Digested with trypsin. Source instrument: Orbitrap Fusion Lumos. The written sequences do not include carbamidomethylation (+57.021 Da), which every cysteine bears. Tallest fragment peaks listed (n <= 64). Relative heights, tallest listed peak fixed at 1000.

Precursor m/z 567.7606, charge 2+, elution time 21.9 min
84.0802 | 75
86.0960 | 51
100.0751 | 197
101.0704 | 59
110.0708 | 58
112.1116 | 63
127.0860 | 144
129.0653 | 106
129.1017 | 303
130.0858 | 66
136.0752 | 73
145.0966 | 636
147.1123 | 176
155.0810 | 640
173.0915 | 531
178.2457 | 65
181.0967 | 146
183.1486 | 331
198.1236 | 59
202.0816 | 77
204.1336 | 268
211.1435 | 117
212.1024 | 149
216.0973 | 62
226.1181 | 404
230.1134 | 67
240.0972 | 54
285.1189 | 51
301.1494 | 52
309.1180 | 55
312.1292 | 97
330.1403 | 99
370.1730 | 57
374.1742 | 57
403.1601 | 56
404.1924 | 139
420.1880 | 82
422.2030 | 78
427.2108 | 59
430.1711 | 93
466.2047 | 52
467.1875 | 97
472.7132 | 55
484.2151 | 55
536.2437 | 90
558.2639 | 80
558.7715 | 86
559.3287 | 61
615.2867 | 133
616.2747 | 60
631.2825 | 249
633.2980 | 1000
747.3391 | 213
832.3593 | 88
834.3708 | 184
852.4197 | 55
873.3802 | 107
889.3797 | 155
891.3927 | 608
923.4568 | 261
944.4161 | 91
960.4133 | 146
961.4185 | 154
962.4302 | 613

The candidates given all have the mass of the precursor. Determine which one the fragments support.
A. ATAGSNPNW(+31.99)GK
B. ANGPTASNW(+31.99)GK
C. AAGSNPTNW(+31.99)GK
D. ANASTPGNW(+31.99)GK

The answer is A.

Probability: 0.90
Marked peaks:
y5	633.2980
b2-18	155.0810
a2	145.0966
y9	962.4302
y8	891.3927
b2	173.0915
b3-18	226.1181
y1-18	129.1017
y2	204.1336
y6	747.3391
y7	834.3708
y1	147.1123
NP internal	212.1024
y3-18	404.1924
y8-18	873.3802
AG internal	129.0653
AGSN internal	330.1403
PNW(+31.99) internal	430.1711
y9-18	944.4161
y4	536.2437
y3	422.2030
SN internal	202.0816
immonium K-17	84.0802
TAG internal	230.1134
y1-17	130.0858
AGS internal	216.0973
y5-17	616.2747
AG-28 internal	101.0704
b5-18	370.1730
y6^2	374.1742
b6-18	484.2151
y9-18^2	472.7132
b4	301.1494